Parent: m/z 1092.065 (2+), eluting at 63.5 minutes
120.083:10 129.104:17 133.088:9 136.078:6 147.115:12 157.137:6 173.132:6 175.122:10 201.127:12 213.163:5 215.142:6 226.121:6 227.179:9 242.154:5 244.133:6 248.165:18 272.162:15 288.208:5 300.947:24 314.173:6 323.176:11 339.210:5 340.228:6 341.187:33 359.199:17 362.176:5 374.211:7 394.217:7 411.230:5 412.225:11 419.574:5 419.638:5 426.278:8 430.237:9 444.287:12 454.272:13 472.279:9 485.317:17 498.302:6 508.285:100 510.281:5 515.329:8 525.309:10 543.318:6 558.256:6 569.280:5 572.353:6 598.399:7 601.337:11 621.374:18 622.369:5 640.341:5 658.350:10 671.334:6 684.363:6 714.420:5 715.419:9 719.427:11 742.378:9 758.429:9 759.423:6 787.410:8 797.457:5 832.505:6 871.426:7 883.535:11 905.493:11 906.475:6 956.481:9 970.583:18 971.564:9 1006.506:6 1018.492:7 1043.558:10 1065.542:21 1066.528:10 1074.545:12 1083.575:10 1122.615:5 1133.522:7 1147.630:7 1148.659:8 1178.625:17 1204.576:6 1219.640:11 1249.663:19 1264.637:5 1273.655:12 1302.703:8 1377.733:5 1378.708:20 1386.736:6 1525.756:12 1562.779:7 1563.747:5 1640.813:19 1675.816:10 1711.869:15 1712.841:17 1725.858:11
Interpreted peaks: 147.115 is y1; 248.165 is y2; 411.230 is y3; 508.285 is y4; 621.374 is y5; 758.429 is y6; 905.493 is y7; 1065.542 is y8; 1178.625 is y9; 1249.663 is y10; 1378.708 is y11; 1525.756 is y12; 1640.813 is y13; 1711.869 is y14; 956.481 is y16²⁺; 272.162 is b3; 359.199 is b4; 472.279 is b5; 543.318 is b6; 658.350 is b7; 1562.779 is b14; 1675.816 is b15; 129.104 is y1-H2O; 341.187 is b4-H2O; 454.272 is b5-H2O; 525.309 is b6-H2O; 640.341 is b7-H2O; 787.410 is b8-H2O; 444.287 is a5; 515.329 is a6; 314.173 is EAL internal; 362.176 is PYT internal; 374.211 is LPY internal; 558.256 is LC(+57.02)FH internal; 120.083 is immonium F; 136.078 is immonium Y
Candidate: TGLSLADFEALC(+57.02)FHLPYTK
Confidence: near certain
Competing matches: none found
Modifications: carbamidomethylation on C12
Share of listed intensity explained: 50%
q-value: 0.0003
Precursor neutral mass: 2182.115 Da

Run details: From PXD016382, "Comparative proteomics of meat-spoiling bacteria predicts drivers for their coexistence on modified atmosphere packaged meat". Recorded for this sample: material: bacterial cells; medium: meat simulation medium; time: exponential growth phase. Protease for the digest: trypsin. The instrument in this experiment was Q Exactive HF-X; ions were fragmented by HCD.